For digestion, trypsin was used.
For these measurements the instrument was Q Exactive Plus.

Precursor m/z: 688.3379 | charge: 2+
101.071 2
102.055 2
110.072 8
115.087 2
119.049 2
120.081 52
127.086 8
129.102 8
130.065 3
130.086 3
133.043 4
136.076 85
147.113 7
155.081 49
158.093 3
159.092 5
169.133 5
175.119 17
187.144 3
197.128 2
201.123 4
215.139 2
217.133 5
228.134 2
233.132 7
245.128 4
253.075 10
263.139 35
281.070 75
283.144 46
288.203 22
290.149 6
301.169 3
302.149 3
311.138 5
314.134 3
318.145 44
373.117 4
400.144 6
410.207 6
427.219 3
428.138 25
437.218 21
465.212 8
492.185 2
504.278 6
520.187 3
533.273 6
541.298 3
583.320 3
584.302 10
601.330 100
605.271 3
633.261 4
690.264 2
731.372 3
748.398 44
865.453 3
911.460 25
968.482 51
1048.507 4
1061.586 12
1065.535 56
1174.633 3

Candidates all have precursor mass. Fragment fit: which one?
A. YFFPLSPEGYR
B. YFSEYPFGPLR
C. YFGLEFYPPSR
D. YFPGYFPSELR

D fits best. The number of matched b and y ions is 4 for A, 6 for B, 4 for C and 12 for D.

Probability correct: 0.99
Labelled peaks:
m/z 102.055: immonium E
m/z 120.081: immonium F
m/z 127.086: int PG-CO
m/z 136.076: immonium Y
m/z 155.081: int PG
m/z 158.093: y1-NH3+
m/z 175.119: y1+
m/z 217.133: int FP-CO
m/z 245.128: int FP
m/z 283.144: a2+
m/z 288.203: y2+
m/z 301.169: y5++
m/z 302.149: int FPG
m/z 311.138: b2+
m/z 314.134: int PSE
m/z 318.145: int PGY
m/z 427.219: int PSEL
m/z 437.218: a4+
m/z 465.212: b4+
m/z 504.278: y4+
m/z 533.273: y9++
m/z 583.320: y5-H2O+
m/z 584.302: y5-NH3+
m/z 601.330: y5+
m/z 731.372: y6-NH3+
m/z 748.398: y6+
m/z 911.460: y7+
m/z 968.482: y8+
m/z 1048.507: y9-NH3+
m/z 1065.535: y9+